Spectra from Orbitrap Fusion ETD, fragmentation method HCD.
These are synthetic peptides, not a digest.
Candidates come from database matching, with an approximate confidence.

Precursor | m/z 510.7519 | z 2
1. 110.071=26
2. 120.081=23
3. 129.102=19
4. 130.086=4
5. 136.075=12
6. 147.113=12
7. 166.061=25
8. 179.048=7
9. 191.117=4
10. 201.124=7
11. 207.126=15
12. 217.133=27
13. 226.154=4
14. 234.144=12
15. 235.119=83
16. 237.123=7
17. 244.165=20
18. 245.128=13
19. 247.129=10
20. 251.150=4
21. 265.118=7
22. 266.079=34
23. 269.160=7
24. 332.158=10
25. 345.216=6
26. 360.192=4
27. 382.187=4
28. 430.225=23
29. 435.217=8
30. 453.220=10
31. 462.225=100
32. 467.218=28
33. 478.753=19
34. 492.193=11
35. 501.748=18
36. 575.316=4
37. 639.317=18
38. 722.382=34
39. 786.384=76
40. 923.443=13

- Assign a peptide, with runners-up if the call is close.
  PHFFM(+15.99)TPK
Probability: 99%
Competing matches: none found

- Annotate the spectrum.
  147.113 y1 | 244.165 y2 | 345.216 y3 | 639.317 y5 | 786.384 y6 | 923.443 y7 | 462.225 y7(2+) | 235.119 b2 | 382.187 b3 | 129.102 y1-18 | 130.086 y1-17 | 226.154 y2-18 | 575.316 y5-64 | 722.382 y6-64 | 430.225 y7-64(2+) | 453.220 y7-18(2+) | 207.126 a2 | 478.753 p-64(2+) | 501.748 p-18(2+) | 110.071 immonium H | 120.081 immonium F

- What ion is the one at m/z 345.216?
  The peak at m/z 345.216 is the ion y3, which here means the last 3 residues (TPK), charge 1+.

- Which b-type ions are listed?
  b2 and b3.